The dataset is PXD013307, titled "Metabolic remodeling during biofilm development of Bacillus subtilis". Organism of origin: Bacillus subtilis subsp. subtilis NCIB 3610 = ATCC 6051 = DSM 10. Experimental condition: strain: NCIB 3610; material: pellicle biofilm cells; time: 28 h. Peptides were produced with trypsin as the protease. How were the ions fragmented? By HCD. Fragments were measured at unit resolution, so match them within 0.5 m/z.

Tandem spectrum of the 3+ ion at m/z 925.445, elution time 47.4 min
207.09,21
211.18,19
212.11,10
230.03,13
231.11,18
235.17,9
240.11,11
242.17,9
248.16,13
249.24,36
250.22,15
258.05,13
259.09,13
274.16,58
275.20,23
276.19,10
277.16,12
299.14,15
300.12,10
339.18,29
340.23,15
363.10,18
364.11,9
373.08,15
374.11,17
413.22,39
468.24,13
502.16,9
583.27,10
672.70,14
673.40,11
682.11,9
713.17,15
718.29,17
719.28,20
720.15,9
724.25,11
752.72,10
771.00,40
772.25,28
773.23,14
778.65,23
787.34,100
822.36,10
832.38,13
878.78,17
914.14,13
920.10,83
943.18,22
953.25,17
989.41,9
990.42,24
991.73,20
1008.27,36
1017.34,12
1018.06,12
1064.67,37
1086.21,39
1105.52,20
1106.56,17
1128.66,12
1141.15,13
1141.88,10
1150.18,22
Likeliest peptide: QFDEKLEELTHFVRDDFPDTHR
Estimated probability: 0.90
Calculated mass: 2773.3096 Da; Intensity explained: 14%; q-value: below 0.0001; Taxon: Bacillus subtilis; Order taken from the database: Q1-E7, E8-D19, T20-R22
Matched peaks: 413.22 [y3]; 943.18 [y15^2]; 363.10 [a3]; 878.78 [y14^2 or b14-NH3^2]; 374.11 [b3-NH3]; 373.08 [b3-H2O]; 248.16 [a2]; 259.09 [b2-NH3]; 258.05 [b2-H2O]; 502.16 [b4-H2O or y8^2]